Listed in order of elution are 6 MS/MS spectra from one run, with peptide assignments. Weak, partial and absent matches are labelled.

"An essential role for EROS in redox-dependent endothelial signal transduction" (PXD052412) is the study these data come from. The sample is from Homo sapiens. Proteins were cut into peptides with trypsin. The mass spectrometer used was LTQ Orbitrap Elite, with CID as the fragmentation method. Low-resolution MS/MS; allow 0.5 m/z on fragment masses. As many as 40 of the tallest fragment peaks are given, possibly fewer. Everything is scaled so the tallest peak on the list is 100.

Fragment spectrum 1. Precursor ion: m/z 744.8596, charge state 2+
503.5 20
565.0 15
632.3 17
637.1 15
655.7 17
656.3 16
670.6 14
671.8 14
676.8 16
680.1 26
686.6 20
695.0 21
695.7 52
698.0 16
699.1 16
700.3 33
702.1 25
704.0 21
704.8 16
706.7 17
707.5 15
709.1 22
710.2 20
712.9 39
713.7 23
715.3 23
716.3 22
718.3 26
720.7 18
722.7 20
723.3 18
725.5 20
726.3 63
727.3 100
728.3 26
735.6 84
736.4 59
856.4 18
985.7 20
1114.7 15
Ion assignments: 632.3: y5 or b7 | 735.6: prec-18(2+)
Putative peptide: TEGCGSPKPEEAKR [60%] or RQLEEAEEEAQR isolated at M+1 [10%]
More than one sequence is compatible with the scan.

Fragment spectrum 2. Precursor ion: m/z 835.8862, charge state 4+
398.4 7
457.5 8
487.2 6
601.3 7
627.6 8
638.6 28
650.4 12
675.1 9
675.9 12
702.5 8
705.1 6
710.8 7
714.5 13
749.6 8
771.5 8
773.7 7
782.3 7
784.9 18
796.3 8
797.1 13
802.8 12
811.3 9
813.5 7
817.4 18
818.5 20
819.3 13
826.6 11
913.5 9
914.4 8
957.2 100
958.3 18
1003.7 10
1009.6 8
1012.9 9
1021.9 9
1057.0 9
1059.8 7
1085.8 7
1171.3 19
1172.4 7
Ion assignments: nothing assigned
Putative peptide: unassigned

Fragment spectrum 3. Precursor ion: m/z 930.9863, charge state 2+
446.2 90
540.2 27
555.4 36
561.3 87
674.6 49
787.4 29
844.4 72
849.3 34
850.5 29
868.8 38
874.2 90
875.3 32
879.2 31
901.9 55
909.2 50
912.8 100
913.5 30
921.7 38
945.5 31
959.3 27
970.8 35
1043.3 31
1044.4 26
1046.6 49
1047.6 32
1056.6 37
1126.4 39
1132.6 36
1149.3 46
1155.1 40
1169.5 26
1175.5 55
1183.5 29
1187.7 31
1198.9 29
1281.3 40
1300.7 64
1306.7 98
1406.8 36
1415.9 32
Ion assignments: 446.2: y4 | 561.3: y5 | 787.4: y7 | 844.4: y8 | 945.5: y9 | 1046.6: y10 | 1175.5: y11 | 1306.7: y12 | 555.4: b5 | 1187.7: b11 | 1300.7: b12 | 1415.9: b13 | 1056.6: b10-18 | 1169.5: b11-18 | 1047.6: y10 iso1
Putative peptide: LISLQMETTGLIDPDSK [99%]
Calculated monoisotopic mass: 1859.9550 Da | Protein: Microtubule-actin cross-linking factor 1, isoforms 1/2/3/4/5 (MACF1, Q9UPN3) | Stretches of unproven order: L1-Q5, P14-K17

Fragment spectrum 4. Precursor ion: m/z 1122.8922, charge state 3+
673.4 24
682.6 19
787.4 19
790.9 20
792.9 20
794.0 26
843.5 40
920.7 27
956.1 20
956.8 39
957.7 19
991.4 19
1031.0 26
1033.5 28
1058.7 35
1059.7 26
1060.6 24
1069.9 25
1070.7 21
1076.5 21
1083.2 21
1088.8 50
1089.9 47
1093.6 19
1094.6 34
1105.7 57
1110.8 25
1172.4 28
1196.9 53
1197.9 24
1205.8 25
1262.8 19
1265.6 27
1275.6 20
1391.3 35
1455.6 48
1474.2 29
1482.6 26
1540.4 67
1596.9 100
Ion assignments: 843.5: y7 | 1069.9: y9 | 1094.6: b10 | 1262.8: b24(2+) | 1391.3: b26(2+) | 1455.6: b27(2+) | 1540.4: b29(2+) | 1596.9: b30(2+) | 1076.5: b10-18 | 1033.5: b20-18(2+) | 956.8: y8 or b18(2+) | 1070.7: y9 iso1
Putative peptide: LCQPEGIHICDGTEAENTATLTLLEQQGLIR [90%]
Protein: Phosphoenolpyruvate carboxykinase [GTP], mitochondrial (PCK2, Q16822)

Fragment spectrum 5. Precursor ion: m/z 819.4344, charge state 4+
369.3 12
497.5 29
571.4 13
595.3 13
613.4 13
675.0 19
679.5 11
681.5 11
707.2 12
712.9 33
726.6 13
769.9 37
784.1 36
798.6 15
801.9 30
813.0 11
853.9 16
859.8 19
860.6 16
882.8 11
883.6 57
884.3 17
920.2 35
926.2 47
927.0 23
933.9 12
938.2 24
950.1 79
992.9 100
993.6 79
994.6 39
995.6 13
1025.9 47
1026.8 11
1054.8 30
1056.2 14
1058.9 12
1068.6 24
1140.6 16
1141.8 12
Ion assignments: 595.3: y4 | 993.6: y8 | 497.5: y8(2+) | 784.1: y21(3+) | 859.8: y23(3+) | 883.6: y24(3+) | 992.9: y27(3+) | 1025.9: y28(3+) | 1054.8: y29(3+) | 681.5: b7-18 | 712.9: y19(3+) or y12(2+) | 926.2: y25(3+) or b18(2+) | 1140.6: y9 or b11 | 994.6: y8 iso1
Putative peptide: LSVEAQAQVTLNGVSKPEAVLFPVSDWHPR [90%]
Calculated monoisotopic mass: 3273.7146 Da | Protein: Integrin alpha-5 (ITGA5, P08648) | Stretches of unproven order: E4-Q6, Q8-V9, T10-F22, P23-D26, W27-R30

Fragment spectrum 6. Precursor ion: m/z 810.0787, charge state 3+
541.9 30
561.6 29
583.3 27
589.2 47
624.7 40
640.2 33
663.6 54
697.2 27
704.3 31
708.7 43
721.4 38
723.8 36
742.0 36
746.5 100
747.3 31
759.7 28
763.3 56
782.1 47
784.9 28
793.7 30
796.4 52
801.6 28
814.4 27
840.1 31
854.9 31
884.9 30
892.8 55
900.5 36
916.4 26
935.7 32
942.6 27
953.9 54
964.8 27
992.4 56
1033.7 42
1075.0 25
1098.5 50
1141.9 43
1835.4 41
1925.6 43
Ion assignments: 583.3: y5 | 746.5: y6 | 697.2: b6 | 942.6: b8 | 1098.5: b19(2+) | 1141.9: b20(2+) | 747.3: y6 iso1
Putative peptide: LHAVEFNMLSALNEIYSYVSK [90%]
Calculated monoisotopic mass: 2427.2144 Da | Protein: Plexin-A2 (PLXNA2, O75051) | Stretches of unproven order: L1-F6, N7-M8, L9-I15, S17-V19